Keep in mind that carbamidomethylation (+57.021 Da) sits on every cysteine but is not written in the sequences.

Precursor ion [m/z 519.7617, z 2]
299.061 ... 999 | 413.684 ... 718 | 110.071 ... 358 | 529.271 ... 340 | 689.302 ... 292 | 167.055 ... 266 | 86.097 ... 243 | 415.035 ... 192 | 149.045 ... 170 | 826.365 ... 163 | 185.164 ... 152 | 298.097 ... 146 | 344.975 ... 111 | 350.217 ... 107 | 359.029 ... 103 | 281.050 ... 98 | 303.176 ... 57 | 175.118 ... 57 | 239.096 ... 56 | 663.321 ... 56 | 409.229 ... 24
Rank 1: LVHCPEQR
Assignment confidence: almost certain
PTMs: only the fixed ones; Elemental formula: C43H71N15O13S; Precursor error: +1.2 ppm; Intensity explained: 56%; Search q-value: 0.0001; Protein match: MOSC domain-containing protein (PP_2129, Q88L08); Protein positions: 121-128; Neutral mass: 1037.509 Da; Order not fixed by the main ion series: L1-V2, P5-E6
Fragment matches: {"L/I immonium": 86.10, "H immonium": 110.07, "y1": 175.12, "a2": 185.16, "int. HC": 298.10, "y2": 303.18, "b3": 350.22, "y6^2+": 413.68, "y4": 529.27, "y5": 689.30, "y6": 826.37}

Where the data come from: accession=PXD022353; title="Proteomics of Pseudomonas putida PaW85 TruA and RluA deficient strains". Taxon: Pseudomonas putida KT2440. Conditions of this sample: strain: PaW85 (KT2440 isogenic); material: whole cells; genotype: wild type; medium: M9 glucose + casamino acids; time: mid-log phase. Proteins were cut into peptides with trypsin. These spectra were measured on LTQ Orbitrap XL.